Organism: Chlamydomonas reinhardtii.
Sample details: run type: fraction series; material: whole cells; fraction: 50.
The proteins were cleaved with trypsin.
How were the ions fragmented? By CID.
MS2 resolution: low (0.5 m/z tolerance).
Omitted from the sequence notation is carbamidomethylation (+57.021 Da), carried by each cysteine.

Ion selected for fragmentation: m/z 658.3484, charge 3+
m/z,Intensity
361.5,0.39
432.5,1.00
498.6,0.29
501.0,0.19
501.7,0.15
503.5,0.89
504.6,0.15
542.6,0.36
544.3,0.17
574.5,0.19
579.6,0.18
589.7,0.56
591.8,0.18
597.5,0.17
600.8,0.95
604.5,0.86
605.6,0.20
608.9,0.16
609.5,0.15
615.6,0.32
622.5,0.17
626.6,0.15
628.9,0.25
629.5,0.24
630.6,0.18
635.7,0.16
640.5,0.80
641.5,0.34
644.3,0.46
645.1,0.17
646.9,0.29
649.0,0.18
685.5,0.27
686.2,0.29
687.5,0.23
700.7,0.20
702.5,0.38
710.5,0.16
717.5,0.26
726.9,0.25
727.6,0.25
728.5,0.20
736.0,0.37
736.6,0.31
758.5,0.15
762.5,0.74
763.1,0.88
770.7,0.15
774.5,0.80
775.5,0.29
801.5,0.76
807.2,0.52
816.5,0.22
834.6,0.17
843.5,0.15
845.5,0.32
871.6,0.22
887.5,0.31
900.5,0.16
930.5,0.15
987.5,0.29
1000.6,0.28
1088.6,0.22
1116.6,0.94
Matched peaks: y3 at 361.5; y4 at 432.5; y6 at 604.5; y7 at 717.5; y8 at 774.5; y9 at 845.5; y11++ at 544.3; y12++ at 579.6; y13++ at 644.3; y14++ at 700.7; b6 at 574.5; b7 at 687.5; b8 at 816.5; b9 at 887.5; b10 at 1000.6; b10++ at 501.0; b12++ at 600.8; b14++ at 685.5; b17++ at 807.2; b18++ at 871.6; b12-H2O++ at 591.8; y5 or b5 at 503.5; y15++ or b15++ at 736.0; y6 13C at 605.6; y8 13C at 775.5
Ranked matches:
* STVQSALEALQAGLTAAEGR | secure, 99%
Mods: none
Precursor mass error: +0.4 ppm
Neutral mass: 1972.023 Da
Order taken from the database: S1-A6, T15-A16, G19-R20